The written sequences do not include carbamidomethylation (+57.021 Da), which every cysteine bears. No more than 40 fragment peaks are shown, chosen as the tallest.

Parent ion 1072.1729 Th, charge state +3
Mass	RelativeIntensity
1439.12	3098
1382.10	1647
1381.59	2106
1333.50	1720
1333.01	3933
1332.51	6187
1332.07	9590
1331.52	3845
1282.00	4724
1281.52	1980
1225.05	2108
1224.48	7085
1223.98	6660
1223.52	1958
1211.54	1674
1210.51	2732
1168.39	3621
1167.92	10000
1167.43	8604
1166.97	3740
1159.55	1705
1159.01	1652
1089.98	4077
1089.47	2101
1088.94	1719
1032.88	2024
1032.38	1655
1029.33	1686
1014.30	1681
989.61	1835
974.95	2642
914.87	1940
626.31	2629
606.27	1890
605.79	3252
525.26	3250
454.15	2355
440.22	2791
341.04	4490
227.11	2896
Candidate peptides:
  LPENVTDIGVLTSYEEEDSIGREENSYR - highly likely
Modified residues: none | Formula: C136H212N36O54 | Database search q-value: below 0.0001
Ion assignments:
m/z 454.15: b4
m/z 605.79: y10++
m/z 626.31: a6 or y15+++
m/z 1032.88: y17++
m/z 1089.47: y18++
m/z 1167.43: y20++
m/z 1210.51: y10
m/z 1211.54: y10 iso1
m/z 1223.98: y21++
m/z 1281.52: y22++
m/z 1332.07: y23++
m/z 1381.59: y24++
m/z 1439.12: b26++

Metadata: The sample analysed here came from Trichodesmium erythraeum IMS101. Experimental condition: strain: IMS101. Digestion was done with trypsin. These spectra were measured on Orbitrap Fusion. Fragment tolerance: 0.5 m/z.